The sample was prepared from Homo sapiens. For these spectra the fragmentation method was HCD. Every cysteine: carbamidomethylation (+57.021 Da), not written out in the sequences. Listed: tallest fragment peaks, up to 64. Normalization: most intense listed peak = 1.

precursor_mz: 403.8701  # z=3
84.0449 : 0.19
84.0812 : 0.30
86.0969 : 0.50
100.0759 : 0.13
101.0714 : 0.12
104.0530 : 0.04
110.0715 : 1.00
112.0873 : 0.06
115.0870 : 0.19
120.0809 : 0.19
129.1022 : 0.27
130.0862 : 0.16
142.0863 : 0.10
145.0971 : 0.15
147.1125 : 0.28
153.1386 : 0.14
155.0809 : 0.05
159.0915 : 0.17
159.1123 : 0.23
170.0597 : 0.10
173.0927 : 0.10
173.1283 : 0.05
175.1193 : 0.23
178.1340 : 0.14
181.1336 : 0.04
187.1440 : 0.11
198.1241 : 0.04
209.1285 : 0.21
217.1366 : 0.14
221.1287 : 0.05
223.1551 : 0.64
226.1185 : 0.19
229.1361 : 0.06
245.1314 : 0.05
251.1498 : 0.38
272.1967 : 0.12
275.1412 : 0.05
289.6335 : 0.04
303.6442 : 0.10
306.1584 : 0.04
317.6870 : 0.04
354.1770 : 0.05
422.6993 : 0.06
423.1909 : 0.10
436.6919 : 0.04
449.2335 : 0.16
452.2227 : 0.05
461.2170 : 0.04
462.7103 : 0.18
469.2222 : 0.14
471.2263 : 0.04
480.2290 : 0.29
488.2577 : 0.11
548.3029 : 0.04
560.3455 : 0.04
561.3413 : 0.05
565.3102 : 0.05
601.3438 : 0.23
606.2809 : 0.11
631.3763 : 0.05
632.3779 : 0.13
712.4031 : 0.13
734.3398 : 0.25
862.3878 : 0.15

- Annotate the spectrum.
  175.1193 y1, 306.1584 y2, 469.2222 y3, 606.2809 y4, 303.6442 y4^2, 734.3398 y6, 480.2290 y8^2, 251.1498 b2, 423.1909 y7-17^2, 223.1551 a2, 198.1241 internal-PQ-28, 226.1185 internal-PQ, 354.1770 internal-PQGA, 84.0449 immonium Q-17, 86.0969 immonium L/I, 101.0714 immonium Q, 104.0530 immonium M, 110.0715 immonium H, 112.0873 immonium R-17

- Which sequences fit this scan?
  1) HLPQGAHYMR (prob. 0.99)

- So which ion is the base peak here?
  Peak m/z 110.0715 -> immonium H: the immonium ion of histidine.